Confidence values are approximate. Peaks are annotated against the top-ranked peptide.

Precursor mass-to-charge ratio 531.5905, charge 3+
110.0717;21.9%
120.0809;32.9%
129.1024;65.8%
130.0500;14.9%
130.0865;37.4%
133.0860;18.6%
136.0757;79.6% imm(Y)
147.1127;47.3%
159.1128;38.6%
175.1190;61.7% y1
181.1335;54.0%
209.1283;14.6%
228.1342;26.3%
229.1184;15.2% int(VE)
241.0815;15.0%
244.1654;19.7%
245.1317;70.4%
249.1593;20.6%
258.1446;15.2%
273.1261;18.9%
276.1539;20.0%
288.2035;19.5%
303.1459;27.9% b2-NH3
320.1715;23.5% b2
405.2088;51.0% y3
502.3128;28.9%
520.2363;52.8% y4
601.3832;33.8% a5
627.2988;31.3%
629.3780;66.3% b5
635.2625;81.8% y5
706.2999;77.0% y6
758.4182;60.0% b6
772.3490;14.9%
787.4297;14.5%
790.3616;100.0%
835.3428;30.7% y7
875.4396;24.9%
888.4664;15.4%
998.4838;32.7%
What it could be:
1. YRPIVEEADDTER (99%)
PTMs: none
Elemental formula: C67H105N19O26
Matched intensity: 44%
Cleavages seen: 8 of 12
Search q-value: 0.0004
Order not fixed by the main ion series: Y1-R2, P3-V5, T11-E12

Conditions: The enzyme used for digestion was trypsin. Spectra from Q Exactive. Fragment m/z values are singly charged equivalents where a charge could be assigned, and as recorded otherwise.